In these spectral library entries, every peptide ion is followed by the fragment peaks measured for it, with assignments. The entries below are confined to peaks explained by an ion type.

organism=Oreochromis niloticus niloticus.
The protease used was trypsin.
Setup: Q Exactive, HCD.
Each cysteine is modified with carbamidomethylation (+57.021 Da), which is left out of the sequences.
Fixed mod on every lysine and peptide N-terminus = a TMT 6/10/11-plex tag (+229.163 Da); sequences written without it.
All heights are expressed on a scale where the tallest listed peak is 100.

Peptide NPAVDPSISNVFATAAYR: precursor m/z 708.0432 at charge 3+
120.081 17 imm(F)
136.076 11 imm(Y)
157.097 8 PS-CO internal
158.093 6 y1-NH3
167.082 17 PS-H2O internal
175.119 25 y1
185.092 16 PS internal
202.083 20 SN internal
215.103 5 VD internal
230.170 15 whole tag
282.109 18 DPS-H2O internal
300.119 6 DPS internal
301.151 8 SNV internal
315.167 5 ISN internal
316.219 5 a1
321.156 11 y2-NH3
338.183 6 y2
344.214 44 b1
392.194 5 y3-NH3
409.220 7 y3
480.257 10 y4
484.309 6 a3
512.304 38 b3
581.306 17 y5
583.378 6 a4
611.373 45 b4
652.343 29 y6
726.400 100 b5
799.412 76 y7
892.475 36 b7-H2O
898.479 14 y8
910.485 26 b7
1012.523 12 y9
1082.529 6 y10-NH3
1099.555 26 y10
Confidence: 99%

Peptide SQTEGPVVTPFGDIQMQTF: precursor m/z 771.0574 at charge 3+
101.071 26 imm(Q)
102.055 14 imm(E)
104.053 26 imm(M)
120.081 100 imm(F)
166.086 33 y1
230.170 71 whole tag
267.134 23 y2
417.177 54 PFGD internal
445.261 14 b2
546.308 14 b3
658.320 16 b4-NH3
675.351 37 b4
732.372 96 b5
900.497 24 a7
928.492 62 b7
1027.559 22 b8
1128.609 18 b9
Confidence: 99%